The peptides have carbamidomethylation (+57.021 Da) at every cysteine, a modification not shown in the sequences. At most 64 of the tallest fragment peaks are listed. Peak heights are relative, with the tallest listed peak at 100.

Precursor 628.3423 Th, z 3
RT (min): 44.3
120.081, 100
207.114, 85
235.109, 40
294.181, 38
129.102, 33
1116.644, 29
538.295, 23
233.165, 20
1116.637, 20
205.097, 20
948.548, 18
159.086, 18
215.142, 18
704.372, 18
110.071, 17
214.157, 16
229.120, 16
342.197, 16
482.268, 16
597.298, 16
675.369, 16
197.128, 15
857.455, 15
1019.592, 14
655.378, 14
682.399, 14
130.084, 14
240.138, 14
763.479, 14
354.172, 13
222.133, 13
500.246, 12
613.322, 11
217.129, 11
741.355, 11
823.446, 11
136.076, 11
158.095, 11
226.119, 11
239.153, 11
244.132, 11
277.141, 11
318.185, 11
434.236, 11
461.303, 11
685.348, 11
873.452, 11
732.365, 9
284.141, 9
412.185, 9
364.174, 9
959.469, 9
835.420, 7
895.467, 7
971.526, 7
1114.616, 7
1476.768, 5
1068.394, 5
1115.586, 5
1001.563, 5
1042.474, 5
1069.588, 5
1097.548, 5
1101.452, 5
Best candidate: SFQLFGSPAGQKDLLFK (prob. 0.99)
Mods: none | Monoisotopic mass: 1881.9989 Da | Precursor error: +3.3 ppm | Matched intensity: 44% | Cleavages seen: 8 of 16 | Protein match: Lactotransferrin (LTF, G1TFW8) | Position in protein: 304-320 | Protein's organism: Oryctolagus cuniculus
Identified fragments: Imm-F = 120.081, y1-H2O = 129.102, y1-NH3 = 130.084, a2 = 207.114, int PAG = 226.119, b2 = 235.109, y2 = 294.181, int LFG = 318.185, int PAGQKD = 597.298, y13(2+) = 704.372, y6 = 763.479, y8 = 948.548, y9-H2O = 1001.563, y9 = 1019.592, y10 = 1116.644, b14 = 1476.768

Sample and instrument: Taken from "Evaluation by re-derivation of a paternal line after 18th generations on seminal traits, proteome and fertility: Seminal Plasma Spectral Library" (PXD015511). Species: Oryctolagus cuniculus. The study asks whether 18 generations of selection for daily weight gain in a paternal rabbit line changed semen traits, the seminal plasma and sperm proteome, and fertility, by comparing two groups re-derived from vitrified embryos. These runs form a spectral library: a pool of seminal plasma from both groups, split into gel slices and run in data-dependent mode to support later SWATH quantification. Experimental condition: strain: paternal line R; material: seminal plasma; extract: 1D SDS-PAGE gel slices, in-gel trypsin digest. Digestion of the proteins employed trypsin. MS/MS acquired on TripleTOF 5600.